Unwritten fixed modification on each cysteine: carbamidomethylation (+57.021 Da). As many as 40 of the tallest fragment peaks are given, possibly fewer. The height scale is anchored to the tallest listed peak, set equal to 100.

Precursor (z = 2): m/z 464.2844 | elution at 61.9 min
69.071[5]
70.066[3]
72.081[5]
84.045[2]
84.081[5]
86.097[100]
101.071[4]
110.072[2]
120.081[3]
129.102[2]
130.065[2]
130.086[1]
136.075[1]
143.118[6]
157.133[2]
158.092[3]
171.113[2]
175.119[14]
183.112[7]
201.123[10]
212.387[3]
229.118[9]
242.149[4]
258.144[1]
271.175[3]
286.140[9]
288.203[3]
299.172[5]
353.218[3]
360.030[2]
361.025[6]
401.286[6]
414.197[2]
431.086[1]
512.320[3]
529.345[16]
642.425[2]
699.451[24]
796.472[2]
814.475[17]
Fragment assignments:
m/z 175.119: y1 +R
m/z 288.203: y2 +L
m/z 401.286: y3 +L
m/z 529.345: y4 +Q
m/z 642.425: y5 +I
m/z 699.451: y6 +G
m/z 814.475: y7 +D
m/z 229.118: b2 +ID
m/z 286.140: b3 +G
m/z 158.092: y1-NH3
m/z 271.175: y2-NH3
m/z 512.320: y4-NH3
m/z 796.472: y7-H2O
m/z 201.123: a2
m/z 258.144: a3
m/z 143.118: int GI-CO
m/z 171.113: int GI
m/z 242.149: int IQ
m/z 299.172: int GIQ
m/z 414.197: int DGIQ
m/z 84.045: imm. Q-NH3
m/z 86.097: imm. L/I
m/z 101.071: imm. Q
Ranking:
1. IDGIQLLR: confident
PTMs: none | Formula: C41H74N12O12 | Cleavages seen: 7 of 7 | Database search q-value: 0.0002 | Neutral mass: 926.554 Da | Order not shown by the fragments: none

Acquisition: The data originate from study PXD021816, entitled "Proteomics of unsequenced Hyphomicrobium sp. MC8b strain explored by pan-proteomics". organism=Hyphomicrobium sp. MC8b. Sample conditions: strain: MC8b; material: cells; medium: mineral minimal medium; time: exponential phase; genome: PRJEB40967. Peptides were produced with trypsin as the protease. The peptides were measured on Q Exactive HF.